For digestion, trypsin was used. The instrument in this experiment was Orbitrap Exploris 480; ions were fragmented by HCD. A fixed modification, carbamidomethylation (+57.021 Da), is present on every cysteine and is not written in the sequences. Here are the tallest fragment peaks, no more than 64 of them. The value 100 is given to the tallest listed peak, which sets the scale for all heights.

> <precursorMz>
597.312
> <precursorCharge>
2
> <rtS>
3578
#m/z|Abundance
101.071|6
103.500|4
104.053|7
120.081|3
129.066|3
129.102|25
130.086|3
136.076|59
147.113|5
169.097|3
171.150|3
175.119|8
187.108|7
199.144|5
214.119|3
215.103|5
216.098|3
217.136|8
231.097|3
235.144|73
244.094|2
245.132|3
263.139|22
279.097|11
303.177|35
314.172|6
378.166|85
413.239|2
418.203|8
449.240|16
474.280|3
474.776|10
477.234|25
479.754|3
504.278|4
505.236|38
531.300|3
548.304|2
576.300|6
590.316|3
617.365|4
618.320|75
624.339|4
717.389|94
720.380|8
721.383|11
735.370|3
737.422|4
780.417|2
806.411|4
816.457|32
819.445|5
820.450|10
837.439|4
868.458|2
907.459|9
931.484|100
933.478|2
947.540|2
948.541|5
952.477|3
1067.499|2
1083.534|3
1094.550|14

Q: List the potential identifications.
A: VYDVVISDGAR [confident, 99%]

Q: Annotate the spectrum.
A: {"y1": 175.119, "y3": 303.177, "y4": 418.203, "y5": 505.236, "y6": 618.320, "y7": 717.389, "y8": 816.457, "y9": 931.484, "y10": 1094.550, "b2": 263.139, "b3": 378.166, "b4": 477.234, "b5": 576.300, "a2": 235.144, "a4": 449.240, "a5": 548.304, "int GA-CO": 101.071, "int GA": 129.066, "int VV-CO": 171.150, "int DV-CO": 187.108, "int VV": 199.144, "int DV": 215.103, "int DGA": 244.094, "int YD": 279.097, "int DVV": 314.172, "imm Y": 136.076}

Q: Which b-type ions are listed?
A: b2, b3, b4 and b5.

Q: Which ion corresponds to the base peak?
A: At m/z 931.484: y9, corresponding to the last 9 residues (DVVISDGAR), charge 1+.

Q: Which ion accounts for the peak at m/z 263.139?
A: That peak, m/z 263.139, is b2: the first 2 residues (VY), charge 1+.

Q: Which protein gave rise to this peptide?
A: Galactokinase (galK, A0A412PBX2, Bacteroides intestinalis), residues 371 to 381.